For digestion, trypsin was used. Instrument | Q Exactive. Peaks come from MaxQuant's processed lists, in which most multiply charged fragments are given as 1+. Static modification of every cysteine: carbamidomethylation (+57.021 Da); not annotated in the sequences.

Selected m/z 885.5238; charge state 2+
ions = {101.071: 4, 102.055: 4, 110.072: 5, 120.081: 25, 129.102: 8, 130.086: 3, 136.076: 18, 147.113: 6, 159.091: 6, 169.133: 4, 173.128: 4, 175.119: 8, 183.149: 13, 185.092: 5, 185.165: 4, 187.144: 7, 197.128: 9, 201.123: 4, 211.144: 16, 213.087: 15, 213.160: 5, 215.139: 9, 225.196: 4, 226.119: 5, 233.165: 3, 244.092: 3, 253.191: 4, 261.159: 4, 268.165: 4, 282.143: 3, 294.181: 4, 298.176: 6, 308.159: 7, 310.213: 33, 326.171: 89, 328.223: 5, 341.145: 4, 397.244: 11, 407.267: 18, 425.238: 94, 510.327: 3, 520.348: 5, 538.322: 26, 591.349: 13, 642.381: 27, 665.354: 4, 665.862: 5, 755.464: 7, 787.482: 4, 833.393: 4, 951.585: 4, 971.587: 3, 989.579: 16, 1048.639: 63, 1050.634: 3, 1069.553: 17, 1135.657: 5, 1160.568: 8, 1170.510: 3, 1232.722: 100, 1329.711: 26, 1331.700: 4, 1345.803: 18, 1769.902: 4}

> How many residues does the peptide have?
Residues: 17.

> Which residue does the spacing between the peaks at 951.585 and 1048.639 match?
Peak-to-peak difference 97.054; matches proline (P), residue mass 97.053.

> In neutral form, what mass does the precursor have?
Take the m/z, subtract 1.00728, multiply what remains by 2, and you get 1769.033 Da.

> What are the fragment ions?
1232.72 is y(12); 425.24 is b(4); 326.17 is b(3); 1048.64 is y(10); 310.21 is int. PIV; 642.38 is y(6); 538.32 is b(5); 407.27 is int. PPVL; 1345.80 is y(13); 211.14 is int. PI; 213.09 is b(2); 183.15 is int. PI-CO; 591.35 is int. PSPPVL; 397.24 is a(4); 197.13 is int. PV; 129.10 is y(1)-H2O; 308.16 is b(3)-H2O; 755.46 is y(7); 298.18 is a(3); 147.11 is y(1); 185.09 is a(2); 213.16 is int. IV; 520.35 is int. PIVIP; 294.18 is int. PPV; 169.13 is int. PV-CO; 951.59 is y(9); 185.17 is int. IV-CO; 268.17 is int. PVA; 130.09 is y(1)-NH3; 510.33 is a(5); 282.14 is int. PSP

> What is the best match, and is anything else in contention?
DPIVIPSPPVLPVAIDK
Posterior probability: 99%

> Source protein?
Titin isoform X1 (ttn.2, A0AC58GHF7), residues 15805 to 15821.

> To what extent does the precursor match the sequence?
The error is -0.5 ppm, given a calculated m/z of 885.5242.